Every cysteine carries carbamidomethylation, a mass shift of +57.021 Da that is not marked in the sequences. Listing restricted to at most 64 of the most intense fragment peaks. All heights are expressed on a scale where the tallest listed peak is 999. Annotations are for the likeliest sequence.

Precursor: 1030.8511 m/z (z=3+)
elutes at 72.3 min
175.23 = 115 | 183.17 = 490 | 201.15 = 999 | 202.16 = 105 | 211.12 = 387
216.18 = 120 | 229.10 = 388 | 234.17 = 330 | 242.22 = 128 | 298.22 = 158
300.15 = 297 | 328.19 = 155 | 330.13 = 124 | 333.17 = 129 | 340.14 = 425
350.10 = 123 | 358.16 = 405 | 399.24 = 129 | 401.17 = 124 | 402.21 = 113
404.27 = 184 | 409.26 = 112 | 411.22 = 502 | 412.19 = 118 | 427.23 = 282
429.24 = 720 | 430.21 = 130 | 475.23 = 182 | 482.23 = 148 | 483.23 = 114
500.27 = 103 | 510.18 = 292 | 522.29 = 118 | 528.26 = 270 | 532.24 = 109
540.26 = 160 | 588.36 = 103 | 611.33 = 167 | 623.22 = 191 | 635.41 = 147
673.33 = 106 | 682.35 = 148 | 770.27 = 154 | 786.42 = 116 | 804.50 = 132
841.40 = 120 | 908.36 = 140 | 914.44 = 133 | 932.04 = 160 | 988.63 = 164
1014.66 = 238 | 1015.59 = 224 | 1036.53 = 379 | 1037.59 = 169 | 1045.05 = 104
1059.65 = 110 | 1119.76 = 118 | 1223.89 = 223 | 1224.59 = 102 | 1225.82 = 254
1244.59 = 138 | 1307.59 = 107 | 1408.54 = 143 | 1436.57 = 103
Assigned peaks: y2 +SK = 234.17; y3 +V = 333.17; y4 +A = 404.27; y5 +A = 475.23; y6 +I = 588.36; y10 = 1036.53; y13 +SAL = 1307.59; y17++ = 841.40; y18++ +F = 914.44; y21++ +HCI = 1119.76; y23++ +PD = 1225.82; b2 +EV = 229.10; b3 +E = 358.16; b4 +A = 429.24; b5 +V = 528.26; y2-H2O = 216.18; b2-H2O = 211.12; b3-H2O = 340.14; b4-H2O = 411.22; a2 = 201.15; a3 = 330.13; a4 = 401.17; a5 = 500.27; b4-H2O M+1 = 412.19; b4 M+1 = 430.21; y10 M+1 = 1037.59
Possible peptides:
* EVEAVIPDHCIFASNTSALPISEIAAVSK plus a sodium ion in place of a proton (+21.982 Da), site not determined (0.90)
Protein match: Trifunctional enzyme subunit alpha, mitochondrial (HADHA, P40939)
Protein positions: 461-489
Taxon: Homo sapiens
Measured neutral mass: 3089.531 Da

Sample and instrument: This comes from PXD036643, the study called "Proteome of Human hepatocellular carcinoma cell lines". Sample organism: Homo sapiens. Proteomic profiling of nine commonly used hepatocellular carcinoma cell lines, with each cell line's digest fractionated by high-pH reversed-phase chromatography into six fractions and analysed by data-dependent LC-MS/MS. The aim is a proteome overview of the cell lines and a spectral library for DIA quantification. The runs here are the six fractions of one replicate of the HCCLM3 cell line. Sample conditions: run type: fraction series; strain: HCCLM3; material: cultured cells; health: hepatocellular carcinoma; medium: DMEM with 10% fetal bovine serum; extract: whole-cell lysate tryptic peptides, high-pH reversed-phase fractionated; fraction: 5. Proteolysis: trypsin. Spectra from Q Exactive HF, fragmentation method HCD. Fragments were measured at unit resolution, so match them within 0.5 m/z.